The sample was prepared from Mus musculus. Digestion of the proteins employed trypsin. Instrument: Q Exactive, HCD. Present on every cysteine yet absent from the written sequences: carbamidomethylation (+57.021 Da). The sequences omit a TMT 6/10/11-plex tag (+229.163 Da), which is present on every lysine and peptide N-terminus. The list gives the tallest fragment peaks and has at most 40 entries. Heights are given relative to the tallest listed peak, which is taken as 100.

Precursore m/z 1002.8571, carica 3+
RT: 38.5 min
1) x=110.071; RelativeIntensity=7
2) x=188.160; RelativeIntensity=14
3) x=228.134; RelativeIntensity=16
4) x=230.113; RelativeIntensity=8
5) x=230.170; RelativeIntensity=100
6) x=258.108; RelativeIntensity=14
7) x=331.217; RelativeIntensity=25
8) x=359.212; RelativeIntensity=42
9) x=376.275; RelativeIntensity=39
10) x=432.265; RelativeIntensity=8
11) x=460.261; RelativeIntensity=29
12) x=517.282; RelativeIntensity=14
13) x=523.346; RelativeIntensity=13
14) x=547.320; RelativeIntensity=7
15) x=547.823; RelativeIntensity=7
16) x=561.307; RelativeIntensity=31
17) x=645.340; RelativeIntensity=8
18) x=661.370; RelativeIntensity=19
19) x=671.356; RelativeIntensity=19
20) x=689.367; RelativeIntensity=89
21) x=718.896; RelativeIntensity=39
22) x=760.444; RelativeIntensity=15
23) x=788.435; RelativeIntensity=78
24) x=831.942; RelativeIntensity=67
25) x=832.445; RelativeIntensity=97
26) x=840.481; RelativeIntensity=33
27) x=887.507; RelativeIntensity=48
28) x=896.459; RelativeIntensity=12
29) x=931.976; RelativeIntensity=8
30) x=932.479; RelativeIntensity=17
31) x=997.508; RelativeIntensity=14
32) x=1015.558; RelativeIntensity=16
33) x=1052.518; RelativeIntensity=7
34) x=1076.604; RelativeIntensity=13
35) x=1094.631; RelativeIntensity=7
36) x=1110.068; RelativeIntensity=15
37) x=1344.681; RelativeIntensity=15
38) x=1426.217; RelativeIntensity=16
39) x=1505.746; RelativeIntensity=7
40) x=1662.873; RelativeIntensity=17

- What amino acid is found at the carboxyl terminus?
  K = lysine.

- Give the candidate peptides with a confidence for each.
    ETTQVVQEAEPESGAQPRPGYFK (99%)

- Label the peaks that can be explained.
  230.170 tag ion, 832.445 y13++ isotope, 689.367 b4, 788.435 b5, 831.942 y13++, 887.507 b6, 359.212 b1, 718.896 y11++, 376.275 y1, 840.481 y5, 561.307 b3, 460.261 b2, 331.217 a1, 671.356 b4-H2O, 661.370 a4, 932.479 y15++ isotope, 1662.873 y13, 228.134 internal-QV, 1015.558 b7, 1344.681 b10, 1110.068 y18++, 760.444 a5, 258.108 internal-QE, 523.346 y2, 1076.604 y7-NH3, 896.459 y14++, 432.265 a2, 931.976 y15++, 230.113 internal-TQ, 547.823 y7++ isotope, 547.320 y7++

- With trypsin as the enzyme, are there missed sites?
  Count: 0.

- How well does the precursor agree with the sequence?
  m/z calculated: 1002.8573. Resulting error: -0.2 ppm.

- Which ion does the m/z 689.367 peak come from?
  The peak at m/z 689.367 is b4: the first 4 residues (ETTQ), charge 1+.

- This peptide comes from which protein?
  Protein PRRC2C (Prrc2c, Q3TLH4), residues 616 to 638.